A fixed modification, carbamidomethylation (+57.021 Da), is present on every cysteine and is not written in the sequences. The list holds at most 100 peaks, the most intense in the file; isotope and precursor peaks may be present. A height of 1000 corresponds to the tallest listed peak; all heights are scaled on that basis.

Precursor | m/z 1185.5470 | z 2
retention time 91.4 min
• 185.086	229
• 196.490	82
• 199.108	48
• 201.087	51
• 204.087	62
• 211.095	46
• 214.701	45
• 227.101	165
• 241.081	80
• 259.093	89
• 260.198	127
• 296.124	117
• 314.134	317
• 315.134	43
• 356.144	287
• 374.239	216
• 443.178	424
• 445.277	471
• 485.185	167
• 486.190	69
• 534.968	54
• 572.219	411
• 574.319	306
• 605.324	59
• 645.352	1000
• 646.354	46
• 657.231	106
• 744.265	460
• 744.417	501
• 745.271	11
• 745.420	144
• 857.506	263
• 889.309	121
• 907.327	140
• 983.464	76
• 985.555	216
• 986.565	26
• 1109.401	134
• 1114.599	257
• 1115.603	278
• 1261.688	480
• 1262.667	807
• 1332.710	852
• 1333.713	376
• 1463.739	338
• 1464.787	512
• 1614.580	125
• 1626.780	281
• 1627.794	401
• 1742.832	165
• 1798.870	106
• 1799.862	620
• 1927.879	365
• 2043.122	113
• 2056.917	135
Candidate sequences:
1) SPEEEGDYMAFEQLVAEANLK [almost certain, 99%]
Mods: none
Theoretical neutral mass: 2369.0733 Da
Precursor error: +2.6 ppm
Cleavages seen: 16 of 20
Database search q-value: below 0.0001
Protein match: J domain-containing protein (SMACR_07415, A0A8S8ZLT3)
Neutral mass: 2369.079 Da
Residues the ladder does not order: S1-E3, G6-D7, L20-K21
Peaks accounted for:
260.198 → y2
374.239 → y3
445.277 → y4
574.319 → y5
645.352 → y6
744.417 → y7
857.506 → y8
985.555 → y9
1114.599 → y10
1261.688 → y11
1332.710 → y12
1463.739 → y13
1798.870 → y16
1927.879 → y17
2056.917 → y18
314.134 → b3
443.178 → b4
572.219 → b5
744.265 → b7
907.327 → b8
1109.401 → b10
296.124 → b3-H2O
889.309 → b8-H2O
199.108 → PE-CO internal
201.087 → AE internal
227.101 → PE internal
241.081 → EE-H2O internal
259.093 → EE internal
356.144 → PEE internal
485.185 → PEEE internal
657.231 → PEEEGD internal
486.190 → PEEE internal M+1
646.354 → y6 M+1
745.271 → b7 M+1
745.420 → y7 M+1
986.565 → y9 M+1
1115.603 → y10 M+1
1333.713 → y12 M+1

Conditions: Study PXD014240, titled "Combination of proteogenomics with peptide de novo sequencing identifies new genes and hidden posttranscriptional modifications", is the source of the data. The origin of the sample is Sordaria macrospora. The sample: strain: R19027 (wild type); genotype: wild type; genome: PRJNA391581; material: mycelium; time: 7 days; medium: BMM liquid medium; method: trypsin digestion, pH 8. Protease: trypsin.